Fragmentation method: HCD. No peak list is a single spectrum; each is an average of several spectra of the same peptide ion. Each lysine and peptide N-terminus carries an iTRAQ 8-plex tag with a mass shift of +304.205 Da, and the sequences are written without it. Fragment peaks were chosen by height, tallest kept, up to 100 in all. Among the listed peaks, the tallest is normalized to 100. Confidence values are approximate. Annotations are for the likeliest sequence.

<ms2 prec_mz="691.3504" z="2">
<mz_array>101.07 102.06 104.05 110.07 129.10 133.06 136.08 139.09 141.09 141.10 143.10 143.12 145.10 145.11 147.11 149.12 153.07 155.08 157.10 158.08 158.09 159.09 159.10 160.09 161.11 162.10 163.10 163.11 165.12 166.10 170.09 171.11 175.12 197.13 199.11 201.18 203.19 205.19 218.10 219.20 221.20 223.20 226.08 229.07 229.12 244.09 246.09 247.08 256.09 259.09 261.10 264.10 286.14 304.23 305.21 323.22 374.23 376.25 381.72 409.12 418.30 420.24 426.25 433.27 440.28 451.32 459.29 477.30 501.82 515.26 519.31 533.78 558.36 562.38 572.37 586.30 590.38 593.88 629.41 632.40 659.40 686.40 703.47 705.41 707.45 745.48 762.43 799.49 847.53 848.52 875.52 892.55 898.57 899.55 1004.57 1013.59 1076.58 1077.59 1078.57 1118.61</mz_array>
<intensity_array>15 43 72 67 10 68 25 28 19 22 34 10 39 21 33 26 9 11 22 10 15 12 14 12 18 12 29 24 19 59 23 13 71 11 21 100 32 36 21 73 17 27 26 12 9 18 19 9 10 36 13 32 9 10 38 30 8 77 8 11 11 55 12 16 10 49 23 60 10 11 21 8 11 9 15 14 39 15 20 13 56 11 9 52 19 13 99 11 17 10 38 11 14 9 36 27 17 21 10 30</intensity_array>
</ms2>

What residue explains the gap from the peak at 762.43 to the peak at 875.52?
Taking the difference yields 113.09, in agreement with leucine or isoleucine (L/I), residue mass 113.08.

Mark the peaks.
133.06 [y1] | 264.10 [y2] | 376.25 [b1] | 477.30 [b2] | 590.38 [b3] | 705.41 [b4] | 762.43 [b5] | 875.52 [b6] | 1004.57 [b7] | 1118.61 [b8] | 246.09 [y2-H2O] | 247.08 [y2-NH3] | 459.29 [b2-H2O] | 572.37 [b3-H2O] | 562.38 [a3] | 847.53 [a6] | 286.14 [internal-IDG] | 102.06 [imm E] | 104.05 [imm M] | 305.21 [cleaved tag]

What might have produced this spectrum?
ATIDGLENMN 99%

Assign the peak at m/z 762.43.
The peak at m/z 762.43 comes from b5, that is, the first 5 residues (ATIDG), charge 1+.

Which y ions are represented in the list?
y1 and y2.

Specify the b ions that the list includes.
b1, b2, b3, b4, b5, b6, b7 and b8.